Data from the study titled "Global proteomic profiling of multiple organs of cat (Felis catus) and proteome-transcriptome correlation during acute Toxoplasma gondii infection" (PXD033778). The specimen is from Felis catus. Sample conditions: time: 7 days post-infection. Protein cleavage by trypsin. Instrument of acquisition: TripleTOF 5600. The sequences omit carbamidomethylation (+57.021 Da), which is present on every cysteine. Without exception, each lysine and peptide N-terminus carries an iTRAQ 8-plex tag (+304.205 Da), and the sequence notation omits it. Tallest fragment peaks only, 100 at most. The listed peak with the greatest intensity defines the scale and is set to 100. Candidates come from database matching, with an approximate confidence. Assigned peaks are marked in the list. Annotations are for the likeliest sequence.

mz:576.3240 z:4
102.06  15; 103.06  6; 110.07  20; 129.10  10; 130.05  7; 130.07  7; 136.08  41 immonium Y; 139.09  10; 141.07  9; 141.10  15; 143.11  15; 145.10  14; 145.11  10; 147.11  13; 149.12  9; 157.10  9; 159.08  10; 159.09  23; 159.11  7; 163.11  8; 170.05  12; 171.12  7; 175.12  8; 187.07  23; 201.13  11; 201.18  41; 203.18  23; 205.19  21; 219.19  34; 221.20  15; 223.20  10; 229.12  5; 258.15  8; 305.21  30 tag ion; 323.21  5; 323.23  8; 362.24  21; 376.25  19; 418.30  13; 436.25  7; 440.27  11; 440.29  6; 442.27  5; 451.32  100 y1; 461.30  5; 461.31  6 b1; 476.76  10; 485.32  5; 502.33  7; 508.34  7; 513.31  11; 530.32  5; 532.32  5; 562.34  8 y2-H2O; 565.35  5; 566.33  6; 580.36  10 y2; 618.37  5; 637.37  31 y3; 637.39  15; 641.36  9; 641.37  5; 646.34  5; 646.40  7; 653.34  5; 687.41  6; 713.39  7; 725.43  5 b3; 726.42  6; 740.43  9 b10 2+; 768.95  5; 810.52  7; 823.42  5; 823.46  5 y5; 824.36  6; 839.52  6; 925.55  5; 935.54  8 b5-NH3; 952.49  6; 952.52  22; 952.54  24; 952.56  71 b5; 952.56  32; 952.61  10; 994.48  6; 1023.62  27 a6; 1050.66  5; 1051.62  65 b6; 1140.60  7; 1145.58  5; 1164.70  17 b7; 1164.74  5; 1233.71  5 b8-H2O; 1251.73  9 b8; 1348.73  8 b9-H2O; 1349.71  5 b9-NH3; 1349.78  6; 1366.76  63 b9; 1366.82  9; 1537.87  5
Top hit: RYTLNVLSDLGEGEK
Posterior probability: 0.99
Other possibilities: -
Modifications: only the fixed ones
Elemental formula: C87[13C]14H168N26[15N]2O32
Monoisotopic mass: 2301.2790 Da
Error: -5.2 ppm
Intensity explained: 38%
Backbone bonds with an ion: 11 of 14
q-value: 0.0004
Protein match: Plastin 1 (PLS1, A0ABI7YV17)
Protein positions: 596-610
Residues whose order the peaks leave open: Y2-T3, L4-N5, G11-E12